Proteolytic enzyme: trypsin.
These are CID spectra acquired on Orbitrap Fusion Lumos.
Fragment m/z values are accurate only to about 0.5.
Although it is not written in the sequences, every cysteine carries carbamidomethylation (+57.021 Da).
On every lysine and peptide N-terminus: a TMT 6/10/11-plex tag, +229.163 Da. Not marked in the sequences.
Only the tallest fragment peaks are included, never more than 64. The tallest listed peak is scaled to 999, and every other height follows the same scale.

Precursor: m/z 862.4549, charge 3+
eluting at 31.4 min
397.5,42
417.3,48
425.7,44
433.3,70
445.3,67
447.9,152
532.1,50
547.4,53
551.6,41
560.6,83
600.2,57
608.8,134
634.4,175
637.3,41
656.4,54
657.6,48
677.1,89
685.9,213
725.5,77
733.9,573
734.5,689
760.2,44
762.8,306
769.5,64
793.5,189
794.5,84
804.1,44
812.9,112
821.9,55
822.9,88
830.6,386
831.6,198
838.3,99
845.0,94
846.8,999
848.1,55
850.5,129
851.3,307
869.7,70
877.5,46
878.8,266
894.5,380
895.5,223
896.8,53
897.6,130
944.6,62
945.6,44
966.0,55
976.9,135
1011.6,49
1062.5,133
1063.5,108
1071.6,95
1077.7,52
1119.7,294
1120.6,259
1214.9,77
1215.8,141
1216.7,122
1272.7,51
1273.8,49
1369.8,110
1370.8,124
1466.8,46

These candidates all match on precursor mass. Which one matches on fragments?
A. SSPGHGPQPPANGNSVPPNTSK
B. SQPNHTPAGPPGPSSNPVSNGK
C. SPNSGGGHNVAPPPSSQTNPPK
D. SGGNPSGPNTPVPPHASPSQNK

Best fit: B

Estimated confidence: high
Peak labels: 397.5 b5++, 417.3 a2, 433.3 y2, 445.3 b2, 447.9 b6++, 547.4 y3, 560.6 b9++, 608.8 b10++ or y10++, 634.4 y4, 656.4 b4, 677.1 b12-H2O++ or y12-NH3++, 733.9 y13++, 762.8 y14++, 793.5 b5, 794.5 b5 M+1, 830.6 y6, 831.6 y6 M+1, 846.8 y16++, 877.5 b6-NH3, 878.8 b16++, 894.5 b6, 895.5 b6 M+1, 944.6 y7, 945.6 y7 M+1, 976.9 b18++, 1062.5 b8, 1063.5 b8 M+1, 1119.7 b9, 1120.6 b9 M+1, 1215.8 y10, 1272.7 y11, 1273.8 y11 M+1, 1369.8 y12, 1370.8 b12, 1466.8 y13